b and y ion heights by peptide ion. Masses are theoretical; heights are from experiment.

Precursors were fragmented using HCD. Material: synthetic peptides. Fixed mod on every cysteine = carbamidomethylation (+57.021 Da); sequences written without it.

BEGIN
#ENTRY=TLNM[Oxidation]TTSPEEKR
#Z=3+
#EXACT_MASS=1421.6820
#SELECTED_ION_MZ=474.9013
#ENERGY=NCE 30
(175.119, 160) <y1>
(215.139, 390) <b2>
(216.632, 20) <y3^2>
(303.214, 210) <y2>
(329.182, 80) <b3>
(329.680, 510) <y5^2>
(373.196, 160) <y6^2>
(423.719, 120) <y7^2>
(432.257, 220) <y3>
(474.243, 230) <y8^2>
(476.217, 40) <b4>
(547.761, 230) <y9^2>
(561.299, 150) <y4>
(577.265, 20) <b5>
(604.782, 1000) <y10^2>
(658.352, 830) <y5>
(661.324, 130) <y11^2>
(745.384, 520) <y6>
(846.432, 380) <y7>
(947.479, 470) <y8>
END

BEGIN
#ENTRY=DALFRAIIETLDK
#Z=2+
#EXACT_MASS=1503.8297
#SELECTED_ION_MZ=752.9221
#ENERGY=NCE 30
(147.113, 833) <y1>
(187.071, 83) <b2>
(262.140, 1000) <y2>
(300.155, 167) <b3>
(375.224, 333) <y3>
(476.271, 417) <y4>
(605.314, 167) <y5>
(695.409, 667) <y12^2>
(718.398, 83) <y6>
(787.446, 250) <b7>
(900.530, 333) <b8>
(902.519, 83) <y8>
(1029.573, 500) <b9>
(1130.620, 417) <b10>
(1243.704, 417) <b11>
(1358.731, 500) <b12>
END

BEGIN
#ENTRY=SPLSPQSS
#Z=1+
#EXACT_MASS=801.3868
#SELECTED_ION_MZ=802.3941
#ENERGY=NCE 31
(185.092, 110) <b2>
(298.176, 150) <b3>
(321.140, 60) <y3>
(385.208, 240) <b4>
(418.193, 1000) <y4>
(505.225, 240) <y5>
(610.320, 50) <b6>
(697.352, 50) <b7>
(715.362, 50) <y7>
END

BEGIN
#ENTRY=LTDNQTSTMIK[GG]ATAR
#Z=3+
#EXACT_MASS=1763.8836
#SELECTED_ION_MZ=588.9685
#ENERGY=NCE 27
(175.119, 250) <y1>
(215.139, 450) <b2>
(246.156, 170) <y2>
(330.693, 290) <y5^2>
(347.204, 300) <y3>
(387.235, 300) <y6^2>
(418.241, 850) <y4>
(452.755, 130) <y7^2>
(572.267, 120) <b5>
(597.319, 160) <y10^2>
(660.379, 1000) <y5>
(709.851, 110) <b12^2>
(718.370, 260) <y12^2>
(773.463, 530) <y6>
(775.883, 720) <y13^2>
(826.407, 880) <y14^2>
(904.503, 410) <y7>
(992.435, 170) <b9>
(1005.551, 320) <y8>
(1092.583, 320) <y9>
(1193.631, 290) <y10>
END